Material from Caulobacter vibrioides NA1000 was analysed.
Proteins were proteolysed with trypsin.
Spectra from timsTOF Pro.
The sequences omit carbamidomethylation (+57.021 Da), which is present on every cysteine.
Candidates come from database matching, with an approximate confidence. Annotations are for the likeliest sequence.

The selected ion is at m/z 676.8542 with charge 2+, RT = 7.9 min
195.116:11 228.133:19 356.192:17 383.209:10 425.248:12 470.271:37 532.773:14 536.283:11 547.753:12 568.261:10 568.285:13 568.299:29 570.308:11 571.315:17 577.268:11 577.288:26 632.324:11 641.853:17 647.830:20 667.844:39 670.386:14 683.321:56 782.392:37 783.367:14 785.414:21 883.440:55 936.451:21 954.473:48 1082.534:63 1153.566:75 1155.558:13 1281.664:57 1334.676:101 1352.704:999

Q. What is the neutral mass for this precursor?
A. 1351.694 Da, which is the difference m/z − 1.00728 multiplied by 2.

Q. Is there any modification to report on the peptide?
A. Negative.

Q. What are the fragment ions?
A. {"y(3)": 383.209, "b(5)": 470.271, "y(11)-H2O++": 568.285, "y(5)": 568.299, "b(6)": 571.315, "y(11)++": 577.288, "y(12)-H2O++": 632.324, "precursor-H2O++": 667.844, "b(7)": 670.386, "y(6)": 683.321, "y(7)": 782.392, "b(8)": 785.414, "y(8)": 883.440, "y(9)-H2O": 936.451, "y(9)": 954.473, "y(10)": 1082.534, "y(11)": 1153.566, "y(12)": 1281.664, "precursor": 1352.704}

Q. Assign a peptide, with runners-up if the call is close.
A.
- AKAQATVDNAHAR (99%)

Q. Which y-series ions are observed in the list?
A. y3, y5, y6, y7, y8, y9, y10, y11 and y12.

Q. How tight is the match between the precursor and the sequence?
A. We calculate m/z 676.8551, so the error is -1.3 ppm.

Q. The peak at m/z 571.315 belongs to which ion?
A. The ion b(6) accounts for m/z 571.315: the first 6 residues (AKAQAT), charge 1+.

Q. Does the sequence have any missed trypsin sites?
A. Cleavage did not occur after K2; the total is 1.